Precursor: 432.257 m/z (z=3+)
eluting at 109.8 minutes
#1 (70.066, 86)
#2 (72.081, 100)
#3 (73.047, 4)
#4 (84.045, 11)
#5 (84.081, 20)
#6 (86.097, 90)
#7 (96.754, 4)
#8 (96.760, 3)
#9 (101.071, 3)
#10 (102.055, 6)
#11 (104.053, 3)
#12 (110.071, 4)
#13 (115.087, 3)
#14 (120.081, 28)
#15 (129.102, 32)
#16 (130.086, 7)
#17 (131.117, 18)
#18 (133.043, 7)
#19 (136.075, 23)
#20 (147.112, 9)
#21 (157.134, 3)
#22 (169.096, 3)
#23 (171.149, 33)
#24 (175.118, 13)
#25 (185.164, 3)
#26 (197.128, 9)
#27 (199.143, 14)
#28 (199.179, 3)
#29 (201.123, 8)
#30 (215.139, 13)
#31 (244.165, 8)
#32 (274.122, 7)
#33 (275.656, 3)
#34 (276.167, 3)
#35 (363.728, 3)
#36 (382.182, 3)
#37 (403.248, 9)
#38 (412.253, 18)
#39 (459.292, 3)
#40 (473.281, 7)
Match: VVLC(cam)PPAVSKPK
ID confidence: 99%
Molecular formula: C59H103N15O15S | Monoisotopic mass: 1293.7479 Da | Cleavages seen: 6 of 11 | Protein match: Rac1 protein (TRIADDRAFT_49573, B3RJ81) | Neutral mass: 1293.749 Da | Order taken from the database: L3-C4, P6-V8, S9-K10
Annotated peaks: {"y1": 147.11, "y2": 244.17, "y4": 459.29, "y7^2": 363.73, "y8^2": 412.25, "b2": 199.14, "y1-H2O": 129.10, "y1-NH3": 130.09, "y8-H2O^2": 403.25, "a2": 171.15, "int(PA)": 169.10, "int(LC(cam))": 274.12, "imm P": 70.07, "imm V": 72.08, "imm K-NH3": 84.08, "imm L/I": 86.10, "imm C(cam)": 133.04}

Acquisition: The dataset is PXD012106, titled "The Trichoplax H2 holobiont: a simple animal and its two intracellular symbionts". The sample is from Trichoplax sp. H2. The digestion used trypsin. The fragmentation method was HCD, and the measurements were made on Q Exactive.